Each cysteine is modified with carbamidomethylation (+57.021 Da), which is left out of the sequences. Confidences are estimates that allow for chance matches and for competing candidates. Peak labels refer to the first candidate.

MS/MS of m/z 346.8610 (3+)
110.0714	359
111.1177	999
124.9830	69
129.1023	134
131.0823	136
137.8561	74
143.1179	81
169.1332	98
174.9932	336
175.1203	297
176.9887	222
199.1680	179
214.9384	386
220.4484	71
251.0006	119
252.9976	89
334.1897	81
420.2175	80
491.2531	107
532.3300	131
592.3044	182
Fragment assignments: 175.1203 is y1; 420.2175 is y4; 491.2531 is y5; 592.3044 is y6; 334.1897 is internal PVH; 110.0714 is H immonium
Rank 1: LPVHTASGTR [highly likely]
Modified residues: none
Formula: C44H75N15O14
Calculated monoisotopic mass: 1037.5618 Da
Mass error: -0.6 ppm
Share of listed intensity explained: 26%
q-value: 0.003
Neutral mass: 1037.561 Da
Residues whose order the peaks leave open: L1-H4, S7-T9

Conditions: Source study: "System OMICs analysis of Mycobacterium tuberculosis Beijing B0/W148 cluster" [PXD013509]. Organism(s): Mycobacterium tuberculosis. The sample: material: cells; medium: Middlebrook 7H9 with OADC; extract: whole-cell lysate, in-gel trypsin digest. Digestion: trypsin. Spectra were acquired on Q Exactive.